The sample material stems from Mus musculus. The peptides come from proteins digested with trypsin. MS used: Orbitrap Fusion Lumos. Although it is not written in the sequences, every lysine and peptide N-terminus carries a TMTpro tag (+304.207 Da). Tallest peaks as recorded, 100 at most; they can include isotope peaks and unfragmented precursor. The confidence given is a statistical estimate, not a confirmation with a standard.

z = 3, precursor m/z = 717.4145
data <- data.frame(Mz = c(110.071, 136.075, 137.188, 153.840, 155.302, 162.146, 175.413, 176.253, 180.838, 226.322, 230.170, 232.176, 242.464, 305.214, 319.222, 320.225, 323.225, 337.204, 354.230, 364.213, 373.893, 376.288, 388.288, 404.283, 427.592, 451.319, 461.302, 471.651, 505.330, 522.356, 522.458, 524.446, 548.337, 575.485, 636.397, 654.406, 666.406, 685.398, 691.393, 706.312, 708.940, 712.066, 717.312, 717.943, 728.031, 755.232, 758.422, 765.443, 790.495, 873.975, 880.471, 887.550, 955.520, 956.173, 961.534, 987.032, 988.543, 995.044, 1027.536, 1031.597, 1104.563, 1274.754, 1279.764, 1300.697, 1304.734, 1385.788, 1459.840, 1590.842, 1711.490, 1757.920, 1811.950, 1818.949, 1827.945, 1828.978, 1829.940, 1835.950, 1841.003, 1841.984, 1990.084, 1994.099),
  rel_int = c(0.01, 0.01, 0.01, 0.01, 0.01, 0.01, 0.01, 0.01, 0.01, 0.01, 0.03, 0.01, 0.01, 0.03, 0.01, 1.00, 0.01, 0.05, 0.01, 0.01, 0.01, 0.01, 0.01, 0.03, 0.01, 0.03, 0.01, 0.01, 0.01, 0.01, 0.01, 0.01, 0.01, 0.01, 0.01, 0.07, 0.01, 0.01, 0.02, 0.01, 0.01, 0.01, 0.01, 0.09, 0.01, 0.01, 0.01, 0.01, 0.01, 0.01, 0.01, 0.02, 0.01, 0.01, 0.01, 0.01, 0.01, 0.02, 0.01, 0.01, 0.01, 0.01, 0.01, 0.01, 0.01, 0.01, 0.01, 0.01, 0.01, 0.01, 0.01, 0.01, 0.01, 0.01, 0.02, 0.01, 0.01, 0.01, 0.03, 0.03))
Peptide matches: {"VTADKFDENAK": "80%"}
Matched peaks:
451.319 → y1
305.214 → cleaved tag
404.283 → b1
691.393 → b4
1385.788 → b7
765.443 → y4
1459.840 → y7
376.288 → a1
522.356 → y2
880.471 → y5
1027.536 → y6
505.330 → b2
636.397 → y3
873.975 → y10 2+